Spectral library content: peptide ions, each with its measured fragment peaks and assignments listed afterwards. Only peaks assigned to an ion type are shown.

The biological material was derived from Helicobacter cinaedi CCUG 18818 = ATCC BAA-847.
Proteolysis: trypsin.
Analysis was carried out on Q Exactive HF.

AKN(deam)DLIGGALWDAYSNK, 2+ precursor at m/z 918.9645
129.103 100 y1-H2O
136.076 23 immonium Y
147.112 19 y1
200.139 24 b2
242.150 25 int GAL
430.194 19 b4
511.250 16 y4
515.284 16 a5
543.275 17 b5
582.284 32 y5
656.359 18 b6
883.399 21 y7
1181.555 60 y11
1237.612 23 b12-H2O
1294.628 32 y12
Assignment confidence: strong, 95%

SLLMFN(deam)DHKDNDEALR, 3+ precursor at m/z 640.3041
110.072 16 immonium H
120.081 15 immonium F
173.128 100 a2
175.119 20 y1
201.123 49 b2
314.207 15 b3
359.240 12 y3
488.281 22 y4
549.270 35 y9++
606.785 18 y10++
664.296 28 y11++
717.354 17 y6
728.829 10 y12-H2O++
737.831 29 y12++
803.353 18 y13++
832.379 39 y7
859.894 10 y14++
960.476 26 y8
1097.535 10 y9
1327.586 9 y11
Assignment confidence: very strong, 99%